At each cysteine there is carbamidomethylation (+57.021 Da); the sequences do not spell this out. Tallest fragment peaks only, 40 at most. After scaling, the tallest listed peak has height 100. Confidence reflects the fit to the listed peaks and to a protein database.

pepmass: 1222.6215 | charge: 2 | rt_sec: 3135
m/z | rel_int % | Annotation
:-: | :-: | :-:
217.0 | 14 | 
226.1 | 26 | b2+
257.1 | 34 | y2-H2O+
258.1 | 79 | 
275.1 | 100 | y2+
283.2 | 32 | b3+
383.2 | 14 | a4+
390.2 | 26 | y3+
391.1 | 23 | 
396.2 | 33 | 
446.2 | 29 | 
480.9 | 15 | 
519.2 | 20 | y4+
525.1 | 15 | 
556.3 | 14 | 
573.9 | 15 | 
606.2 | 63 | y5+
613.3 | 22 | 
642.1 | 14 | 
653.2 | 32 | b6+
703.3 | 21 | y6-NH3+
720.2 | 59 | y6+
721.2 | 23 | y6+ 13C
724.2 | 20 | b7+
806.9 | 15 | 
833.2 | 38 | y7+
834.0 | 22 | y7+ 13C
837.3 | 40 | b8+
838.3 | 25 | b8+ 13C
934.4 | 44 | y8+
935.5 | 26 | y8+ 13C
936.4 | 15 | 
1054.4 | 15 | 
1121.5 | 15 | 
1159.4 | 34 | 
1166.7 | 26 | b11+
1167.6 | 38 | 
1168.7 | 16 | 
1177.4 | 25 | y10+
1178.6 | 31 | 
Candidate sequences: {"KPGQLEALSEITGWTLNSEDQK": 0.99}
Modified residues: none
Theoretical neutral mass: 2443.2231 Da
Precursor mass error: +2.2 ppm
Cleavages seen: 14 of 21
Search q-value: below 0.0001
Protein: Aldo-keto reductase YhdN (yhdN, P80874)
Organism: Bacillus subtilis
Residues whose order the peaks leave open: K1-P2, Q4-E6, S9-I11, G13-W14, Q21-K22

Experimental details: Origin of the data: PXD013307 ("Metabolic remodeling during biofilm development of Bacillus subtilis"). The sample under study is from Bacillus subtilis subsp. subtilis NCIB 3610 = ATCC 6051 = DSM 10. Protein cleavage by trypsin. Tandem mass spectra were obtained by HCD. Fragment m/z values are accurate only to about 0.5.